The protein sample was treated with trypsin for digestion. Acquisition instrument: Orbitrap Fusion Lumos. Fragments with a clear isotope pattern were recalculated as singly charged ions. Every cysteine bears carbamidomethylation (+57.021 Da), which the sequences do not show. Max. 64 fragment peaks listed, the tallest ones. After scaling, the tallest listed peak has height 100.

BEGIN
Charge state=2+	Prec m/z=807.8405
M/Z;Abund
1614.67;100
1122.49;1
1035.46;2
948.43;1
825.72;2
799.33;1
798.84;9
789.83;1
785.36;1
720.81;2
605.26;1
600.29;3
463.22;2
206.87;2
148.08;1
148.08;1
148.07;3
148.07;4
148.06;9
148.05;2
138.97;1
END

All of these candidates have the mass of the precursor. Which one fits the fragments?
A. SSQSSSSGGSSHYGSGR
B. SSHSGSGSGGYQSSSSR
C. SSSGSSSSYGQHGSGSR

Select C (SSSGSSSSYGQHGSGSR). Compare the matched b and y ions: 1 for A, 1 for B and 8 for C.

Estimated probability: 99%
Peak identities: 463.22 [y(5)], 600.29 [y(6)], 605.26 [y(12)(2+)], 720.81 [y(15)(2+)], 785.36 [y(8)], 798.84 [precursor-H2O(2+)], 799.33 [precursor-NH3(2+)], 948.43 [y(9)], 1035.46 [y(10)], 1122.49 [y(11)], 1614.67 [precursor]